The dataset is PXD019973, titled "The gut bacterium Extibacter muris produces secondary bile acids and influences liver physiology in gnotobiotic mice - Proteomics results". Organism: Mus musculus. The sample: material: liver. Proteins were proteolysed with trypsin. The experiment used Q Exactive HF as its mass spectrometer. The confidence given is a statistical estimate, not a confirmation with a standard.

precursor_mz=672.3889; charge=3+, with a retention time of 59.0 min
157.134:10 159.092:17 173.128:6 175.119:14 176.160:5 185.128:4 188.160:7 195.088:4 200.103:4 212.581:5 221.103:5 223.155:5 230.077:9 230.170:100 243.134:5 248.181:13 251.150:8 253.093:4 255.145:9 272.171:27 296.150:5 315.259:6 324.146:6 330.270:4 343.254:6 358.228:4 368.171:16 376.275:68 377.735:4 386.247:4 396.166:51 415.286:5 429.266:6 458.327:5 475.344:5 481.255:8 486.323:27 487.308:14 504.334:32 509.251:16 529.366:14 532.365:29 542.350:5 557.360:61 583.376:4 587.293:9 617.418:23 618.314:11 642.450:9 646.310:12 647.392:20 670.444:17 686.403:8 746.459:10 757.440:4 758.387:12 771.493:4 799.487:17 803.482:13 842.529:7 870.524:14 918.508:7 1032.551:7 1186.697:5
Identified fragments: 376.275 [y1], 504.334 [y2], 617.418 [y3], 746.459 [y4], 803.482 [y5], 918.508 [y6], 1032.551 [y7], 415.286 [b2], 486.323 [b3], 557.360 [b4], 670.444 [b5], 799.487 [b6], 870.524 [b7], 487.308 [y2-NH3], 330.270 [a1], 458.327 [a3], 529.366 [a4], 642.450 [a5], 771.493 [a6], 842.529 [a7], 200.103 [internal GAA], 230.170 [whole tag]
Possible peptides:
  K(tmt)GAAIEALNDGELQK(tmt) [0.98]
Modifications: a TMT 6/10/11-plex tag on K1 and a TMT 6/10/11-plex tag on K15
Formula: C82[13C]8H153N21[15N]2O28
Bonds covered: 13 of 14
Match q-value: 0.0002
Protein match: Hsc70-interacting protein (St13, Q99L47)
Neutral mass: 2014.145 Da